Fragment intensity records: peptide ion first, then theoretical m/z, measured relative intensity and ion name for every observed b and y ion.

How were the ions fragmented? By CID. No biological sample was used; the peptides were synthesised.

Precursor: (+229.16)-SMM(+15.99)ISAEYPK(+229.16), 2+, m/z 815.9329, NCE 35
376.276 Th / 20 "y1"
448.243 Th / 10 "b2"
473.328 Th / 100 "y2"
595.278 Th / 10 "b3"
636.392 Th / 50 "y3"
708.362 Th / 20 "b4"
765.434 Th / 20 "y4"
795.394 Th / 10 "b5"
836.472 Th / 20 "y5"
923.504 Th / 40 "y6"
995.474 Th / 30 "b7"
1036.588 Th / 10 "y7"
1158.537 Th / 30 "b8"

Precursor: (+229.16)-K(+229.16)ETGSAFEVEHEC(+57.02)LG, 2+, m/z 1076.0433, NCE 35
587.428 Th / 4 "b1"
615.255 Th / 16 "y5"
654.864 Th / 27 "b8++"
704.398 Th / 18 "b9++"
716.471 Th / 11 "b2"
718.312 Th / 4 "y13++"
744.298 Th / 7 "y6"
768.919 Th / 58 "b10++"
817.518 Th / 7 "b3"
837.449 Th / 62 "b11++"
843.367 Th / 9 "y7"
874.540 Th / 7 "b4"
901.970 Th / 100 "b12++"
961.572 Th / 9 "b5"
972.409 Th / 9 "y8"
981.985 Th / 64 "b13++"
1032.609 Th / 16 "b6"
1038.527 Th / 76 "b14++"
1119.478 Th / 4 "y9"
1179.677 Th / 9 "b7"
1308.720 Th / 29 "b8"
1334.568 Th / 4 "y12"
1407.788 Th / 22 "b9"
1435.616 Th / 4 "y13"
1536.831 Th / 36 "b10"

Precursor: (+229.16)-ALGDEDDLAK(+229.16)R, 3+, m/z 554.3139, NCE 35
175.119 Th / 3 "y1"
266.692 Th / 1 "y2++"
301.207 Th / 6 "b1"
302.211 Th / 4 "y3++"
358.753 Th / 100 "y4++"
414.291 Th / 6 "b2"
416.266 Th / 77 "y5++"
471.313 Th / 20 "b3"
473.780 Th / 17 "y6++"
538.301 Th / 59 "y7++"
586.340 Th / 43 "b4"
595.814 Th / 2 "y8++"
603.414 Th / 1 "y3"
624.325 Th / 6 "y9++"
680.867 Th / 25 "y10++"
715.382 Th / 11 "b5"
716.498 Th / 10 "y4"
743.911 Th / 20 "b10++"
830.409 Th / 37 "b6"
831.525 Th / 7 "y5"
945.436 Th / 41 "b7"
946.552 Th / 7 "y6"
1058.520 Th / 1 "b8"

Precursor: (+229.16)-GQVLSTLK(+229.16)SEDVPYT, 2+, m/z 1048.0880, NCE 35
415.250 Th / 2 "b2"
514.319 Th / 2 "b3"
627.403 Th / 2 "b4"
643.416 Th / 4 "b8++"
686.932 Th / 2 "b9++"
751.453 Th / 5 "b10++"
808.967 Th / 100 "b11++"
810.352 Th / 14 "y7"
815.482 Th / 1 "b6"
858.501 Th / 44 "b12++"
907.027 Th / 2 "b13++"
928.567 Th / 1 "b7"
988.559 Th / 17 "b14++"
1167.609 Th / 1 "y8"
1285.824 Th / 1 "b8"
1468.773 Th / 1 "y11"
1616.926 Th / 2 "b11"
1715.994 Th / 5 "b12"